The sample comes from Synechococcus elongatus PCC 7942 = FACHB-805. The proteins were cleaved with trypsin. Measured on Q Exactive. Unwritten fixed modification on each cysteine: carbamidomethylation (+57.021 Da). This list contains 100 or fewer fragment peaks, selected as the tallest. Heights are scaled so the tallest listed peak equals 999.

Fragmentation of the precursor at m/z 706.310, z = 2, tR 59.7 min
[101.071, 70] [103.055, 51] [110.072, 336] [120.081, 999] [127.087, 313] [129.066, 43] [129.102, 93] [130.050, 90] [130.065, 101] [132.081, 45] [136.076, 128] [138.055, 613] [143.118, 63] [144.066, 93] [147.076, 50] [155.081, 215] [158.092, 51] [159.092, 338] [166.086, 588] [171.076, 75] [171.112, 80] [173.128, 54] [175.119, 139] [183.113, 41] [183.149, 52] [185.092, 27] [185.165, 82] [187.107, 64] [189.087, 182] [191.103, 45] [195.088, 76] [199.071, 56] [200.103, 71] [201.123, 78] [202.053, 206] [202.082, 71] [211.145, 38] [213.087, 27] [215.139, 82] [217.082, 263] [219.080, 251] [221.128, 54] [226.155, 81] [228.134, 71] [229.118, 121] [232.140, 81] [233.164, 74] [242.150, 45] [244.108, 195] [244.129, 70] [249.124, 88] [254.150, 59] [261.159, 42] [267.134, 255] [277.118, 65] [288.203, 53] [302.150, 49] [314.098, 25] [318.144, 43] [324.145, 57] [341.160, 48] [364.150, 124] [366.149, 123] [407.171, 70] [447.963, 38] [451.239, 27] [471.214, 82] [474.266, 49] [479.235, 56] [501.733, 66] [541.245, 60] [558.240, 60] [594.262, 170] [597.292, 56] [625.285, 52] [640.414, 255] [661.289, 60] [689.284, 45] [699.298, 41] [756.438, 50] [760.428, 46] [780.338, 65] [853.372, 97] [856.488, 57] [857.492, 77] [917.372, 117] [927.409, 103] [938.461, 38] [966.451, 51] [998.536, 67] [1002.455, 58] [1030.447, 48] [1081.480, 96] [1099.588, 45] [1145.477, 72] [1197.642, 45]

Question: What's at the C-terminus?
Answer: Phenylalanine [F].

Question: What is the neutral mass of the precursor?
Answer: The neutral mass is 1410.605 Da, from (m/z − 1.00728) × 2.

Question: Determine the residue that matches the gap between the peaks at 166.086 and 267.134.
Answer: Peak-to-peak difference 101.048; matches threonine (T), residue mass 101.048.

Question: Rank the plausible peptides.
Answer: AM(ox)FWHGGGGLDTF (confident)

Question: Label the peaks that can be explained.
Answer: Imm-H at 110.07, Imm-F at 120.08, b2-CH4SO at 155.08, Imm-W at 159.09, y1 at 166.09, b2 at 219.08, internal-GGL at 228.13, y2-H2O at 249.12, y2 at 267.13, b3-CH4SO at 302.15, y3-H2O at 364.15, b3 at 366.15, internal-FWH at 471.21, b5-CH4SO at 625.29, a5 at 661.29, b5 at 689.28, b9-CH4SO at 853.37, b9 at 917.37, b10-CH4SO at 966.45, a10 at 1002.46, b10 at 1030.45, b11-CH4SO at 1081.48, b11 at 1145.48